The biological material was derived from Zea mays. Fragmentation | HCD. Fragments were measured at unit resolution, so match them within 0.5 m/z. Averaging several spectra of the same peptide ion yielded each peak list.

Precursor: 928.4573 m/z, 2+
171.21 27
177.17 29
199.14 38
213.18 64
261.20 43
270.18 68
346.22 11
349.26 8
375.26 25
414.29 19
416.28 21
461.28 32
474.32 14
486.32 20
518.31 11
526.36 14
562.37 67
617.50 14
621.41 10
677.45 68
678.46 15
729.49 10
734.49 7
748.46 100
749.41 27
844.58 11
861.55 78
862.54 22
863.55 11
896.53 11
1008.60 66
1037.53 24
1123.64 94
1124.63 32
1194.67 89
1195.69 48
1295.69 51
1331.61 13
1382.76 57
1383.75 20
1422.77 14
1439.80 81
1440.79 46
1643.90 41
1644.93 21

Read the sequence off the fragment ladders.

The 2+ precursor at m/z 928.4573 corresponds to a neutral mass of 1854.900 Da.

y series, C-terminal end first, starting from the mass of water plus a proton (19.018):
y2 261.20: +242.18 = a gap (could be E + L/I, or K/Q + N, in either order)
y4 461.28: +200.08 = a gap (could be A + E, or C + P, or L/I + S, or T + V, in either order)
y5 562.37: +101.09 = T
y6 677.45: +115.08 = D
y7 748.46: +71.01 = A
y8 861.55: +113.09 = L/I
y9 1008.60: +147.05 = F
y10 1123.64: +115.04 = D
y11 1194.67: +71.03 = A
y12 1295.69: +101.02 = T
y13 1382.76: +87.07 = S
y14 1439.80: +57.04 = G
y16 1643.90: +204.10 = a gap (could be C + T, or F + G, or G + M(+15.99), in either order)
The last y ion falls 212.01 short of MH+, which corresponds to a gap (could be D + P, or L/I + V, in either order)

Series: b; read from: N-terminus; start: a proton (1.007):
b2 213.18: +212.17 = a gap (could be D + P, or L/I + V, in either order)
b3 270.18: +57.00 = G
b5 474.32: +204.14 = a gap (could be C + T, or F + G, or G + M(+15.99), in either order)

Across the two ladders, b 270.18 to the complement of y 1439.80: 146.93 = F

Combined: (212.17 Da)GFGSTADFLADT(200.08 Da)(242.18 Da). These steps give only the mass of each gap. L stands for leucine or isoleucine, which have the same mass.

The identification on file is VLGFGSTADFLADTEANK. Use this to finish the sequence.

212.17 = VL (calculated 212.152)
200.08 = EA (calculated 200.080)
242.18 = NK (calculated 242.138)
Whole peptide: calculated 1854.900 Da, measured 1854.900.

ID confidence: 0.99
Ions assigned:
261.20	y2
461.28	y4
562.37	y5
677.45	y6
748.46	y7
861.55	y8
1008.60	y9
1123.64	y10
1194.67	y11
1295.69	y12
1382.76	y13
1439.80	y14
1643.90	y16
213.18	b2
270.18	b3
474.32	b5
844.58	y8-NH3
1422.77	y14-NH3
678.46	y6 isotope
749.41	y7 isotope
862.54	y8 isotope
1124.63	y10 isotope
1195.69	y11 isotope
1383.75	y13 isotope
1440.79	y14 isotope
1644.93	y16 isotope